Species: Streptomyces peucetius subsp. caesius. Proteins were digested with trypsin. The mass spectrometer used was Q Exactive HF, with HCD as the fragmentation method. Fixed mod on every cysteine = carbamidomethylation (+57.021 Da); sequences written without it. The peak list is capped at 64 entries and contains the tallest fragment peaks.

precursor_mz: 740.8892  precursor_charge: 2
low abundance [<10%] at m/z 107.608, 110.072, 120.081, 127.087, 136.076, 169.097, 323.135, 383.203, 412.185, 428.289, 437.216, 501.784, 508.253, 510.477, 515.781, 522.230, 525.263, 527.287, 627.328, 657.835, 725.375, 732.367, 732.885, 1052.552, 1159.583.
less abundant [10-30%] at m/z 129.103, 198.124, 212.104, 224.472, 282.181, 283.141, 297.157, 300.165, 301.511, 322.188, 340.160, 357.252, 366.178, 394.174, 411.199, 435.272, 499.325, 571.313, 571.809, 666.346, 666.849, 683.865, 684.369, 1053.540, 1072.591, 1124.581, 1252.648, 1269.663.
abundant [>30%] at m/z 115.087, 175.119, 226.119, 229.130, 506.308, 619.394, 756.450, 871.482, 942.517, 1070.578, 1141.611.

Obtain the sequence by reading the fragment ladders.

From precursor m/z 740.8892 and charge 2+, the neutral mass comes to 1479.764 Da.

y ions, from the C-terminus, starting at water plus a proton (19.018):
y1 175.119: +156.101 = R
y2 322.188: +147.069 = F
y3 435.272: +113.084 = L/I
y4 506.308: +71.036 = A
y5 619.394: +113.086 = L/I
y6 756.450: +137.056 = H
y7 871.482: +115.032 = D
y8 942.517: +71.035 = A
y9 1070.578: +128.061 = Q
y10 1141.611: +71.033 = A
y11 1269.663: +128.052 = Q
Subtracting the last y ion from MH+: 211.11 = a gap consistent with N + P

b series, read from the N-terminus, starting from a proton (1.007):
b(n) 212.104: +211.097 = a gap consistent with N + P
b(n) 340.160: +128.056 = Q
b(n) 411.199: +71.039 = A
b(n) 1159.583: +748.384 = an open gap
MH+ - H2O - last b ion: 303.18 = a gap consistent with F + R

These steps get as far as <211.097>QAQADHLALFR, leaving the gaps open. Read L as L or I.

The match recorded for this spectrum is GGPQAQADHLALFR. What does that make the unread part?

The gap of 211.097 is GGP, calculated 211.096.
The whole peptide comes to 1479.758 Da, against 1479.764 measured.

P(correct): 99%
Annotation: 110.072: imm. H | 120.081: imm. F | 175.119: y1 | 198.124: int PQ-CO | 212.104: b3 | 226.119: int PQ | 283.141: int GPQ | 297.157: int PQA | 322.188: y2 | 323.135: b4-NH3 | 340.160: b4 | 366.178: int DHL | 383.203: a5 | 394.174: b5-NH3 | 411.199: b5 | 435.272: y3 | 437.216: int ADHL | 506.308: y4 | 522.230: b6-NH3 | 571.313: y10 2+ | 571.809: y10 2+ 13C | 619.394: y5 | 683.865: y12 2+ | 684.369: y12 2+ 13C | 732.367: precursor-NH3 2+ | 756.450: y6 | 871.482: y7 | 942.517: y8 | 1052.552: y9-H2O | 1053.540: y9-NH3 | 1070.578: y9 | 1124.581: y10-NH3 | 1141.611: y10 | 1159.583: b12 | 1252.648: y11-NH3 | 1269.663: y11